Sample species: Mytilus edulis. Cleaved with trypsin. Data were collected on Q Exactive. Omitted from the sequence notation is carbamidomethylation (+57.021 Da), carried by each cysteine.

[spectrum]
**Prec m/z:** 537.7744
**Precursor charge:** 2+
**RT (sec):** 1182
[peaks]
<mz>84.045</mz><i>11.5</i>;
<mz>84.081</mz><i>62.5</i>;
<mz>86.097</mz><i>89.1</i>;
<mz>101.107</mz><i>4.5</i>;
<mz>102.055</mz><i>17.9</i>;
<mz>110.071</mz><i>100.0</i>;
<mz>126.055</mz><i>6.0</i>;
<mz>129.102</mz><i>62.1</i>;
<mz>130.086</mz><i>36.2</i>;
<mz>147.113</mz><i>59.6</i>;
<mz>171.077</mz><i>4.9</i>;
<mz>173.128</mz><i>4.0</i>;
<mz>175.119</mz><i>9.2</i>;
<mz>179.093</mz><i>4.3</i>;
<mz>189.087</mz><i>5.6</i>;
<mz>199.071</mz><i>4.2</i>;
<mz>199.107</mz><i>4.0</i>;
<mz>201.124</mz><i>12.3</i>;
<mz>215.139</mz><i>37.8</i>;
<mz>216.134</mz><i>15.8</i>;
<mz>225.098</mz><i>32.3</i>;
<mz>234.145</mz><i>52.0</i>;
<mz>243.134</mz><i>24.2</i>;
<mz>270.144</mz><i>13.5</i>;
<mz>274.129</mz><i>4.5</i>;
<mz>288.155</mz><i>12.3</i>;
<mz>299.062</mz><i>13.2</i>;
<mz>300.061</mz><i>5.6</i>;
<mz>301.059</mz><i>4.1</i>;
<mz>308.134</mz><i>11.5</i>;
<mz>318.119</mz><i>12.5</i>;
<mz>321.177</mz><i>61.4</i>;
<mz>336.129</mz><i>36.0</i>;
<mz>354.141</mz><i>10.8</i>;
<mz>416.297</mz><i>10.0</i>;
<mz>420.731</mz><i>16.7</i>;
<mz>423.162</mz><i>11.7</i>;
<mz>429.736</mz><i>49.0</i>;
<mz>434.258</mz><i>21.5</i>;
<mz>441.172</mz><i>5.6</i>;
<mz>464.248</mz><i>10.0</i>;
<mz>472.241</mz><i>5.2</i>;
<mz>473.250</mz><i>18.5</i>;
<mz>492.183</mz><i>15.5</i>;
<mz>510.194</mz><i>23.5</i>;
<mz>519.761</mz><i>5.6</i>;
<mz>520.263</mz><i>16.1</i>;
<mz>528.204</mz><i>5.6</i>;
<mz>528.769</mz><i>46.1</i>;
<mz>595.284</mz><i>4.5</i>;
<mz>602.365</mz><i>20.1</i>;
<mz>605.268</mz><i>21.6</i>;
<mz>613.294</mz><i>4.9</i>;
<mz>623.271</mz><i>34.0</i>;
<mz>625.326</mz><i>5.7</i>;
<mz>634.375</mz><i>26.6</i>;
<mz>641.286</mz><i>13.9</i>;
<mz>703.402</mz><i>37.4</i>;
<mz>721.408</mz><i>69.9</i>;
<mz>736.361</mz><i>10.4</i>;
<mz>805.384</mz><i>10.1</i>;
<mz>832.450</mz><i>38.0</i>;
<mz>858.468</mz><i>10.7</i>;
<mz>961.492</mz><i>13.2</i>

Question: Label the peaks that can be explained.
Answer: E-H2O immonium = 84.05, K-NH3 immonium = 84.08, L/I immonium = 86.10, K immonium = 101.11, a1 = 102.06, H immonium = 110.07, y1-H2O = 129.10, y1-NH3 = 130.09, y1 = 147.11, internal SL-CO = 173.13, a2 = 189.09, b2-H2O = 199.07, internal SL = 201.12, y2-H2O = 216.13, internal SH = 225.10, y2 = 234.15, internal SSL-H2O = 270.14, internal SSL = 288.16, y3 = 321.18, b3-H2O = 336.13, b3 = 354.14, y8-H2O++ = 420.73, b4-H2O = 423.16, y8++ = 429.74, y4 = 434.26, b4 = 441.17, y9-H2O++ = 464.25, y9++ = 473.25, b5-H2O = 510.19, b5 = 528.20, parent-H2O++ = 528.77, a6 = 613.29, b6-H2O = 623.27, y6 = 634.38, b6 = 641.29, y7-H2O = 703.40, y7 = 721.41, b7-H2O = 736.36, y8 = 858.47

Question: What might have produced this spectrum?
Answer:
#1 ESHSSLLSSK | 0.99

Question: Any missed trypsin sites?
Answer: Zero missed sites.

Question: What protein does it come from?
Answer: Protein NipSnap homolog 1,Protein NipSnap homolog 2,Protein NipSnap (MEDL_18451, A0A8S3R5M2), residues 56 to 65.

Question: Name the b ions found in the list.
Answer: b3, b4, b5 and b6.

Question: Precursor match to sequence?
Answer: Calc. m/z 537.7749, error -1.0 ppm.